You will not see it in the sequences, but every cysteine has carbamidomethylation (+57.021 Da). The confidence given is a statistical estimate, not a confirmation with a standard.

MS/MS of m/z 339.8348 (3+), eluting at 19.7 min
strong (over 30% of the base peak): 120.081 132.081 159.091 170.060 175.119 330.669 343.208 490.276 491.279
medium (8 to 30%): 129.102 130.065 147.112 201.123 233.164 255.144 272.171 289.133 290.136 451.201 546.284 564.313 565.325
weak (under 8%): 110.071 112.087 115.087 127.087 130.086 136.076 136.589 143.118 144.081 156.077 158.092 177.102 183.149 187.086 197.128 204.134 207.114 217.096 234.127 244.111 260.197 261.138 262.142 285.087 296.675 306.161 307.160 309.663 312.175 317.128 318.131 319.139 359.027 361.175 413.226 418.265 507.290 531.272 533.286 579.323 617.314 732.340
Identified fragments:
175.119,y1 +R
312.175,y2 +H
413.226,y3 +T
207.114,y3++
617.314,y5 +GF
732.340,y6 +D
158.092,y1-NH3
451.201,y7-NH3++
110.071,immonium H
112.087,immonium R-NH3
120.081,immonium F
159.091,immonium W
First choice: VWDGFTHR (possible)
Neutral mass: 1016.483 Da

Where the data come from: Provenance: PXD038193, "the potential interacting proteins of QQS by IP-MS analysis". The analysed material came from Arabidopsis thaliana. Conditions of this sample: material: anthers; time: flower stage 12-15; genotype: QQS overexpression (35S:QQS-GFP); extract: anti-GFP immunoprecipitation. The digesting enzyme was trypsin. The peptide ions were fragmented by HCD; the mass spectrometer was LTQ.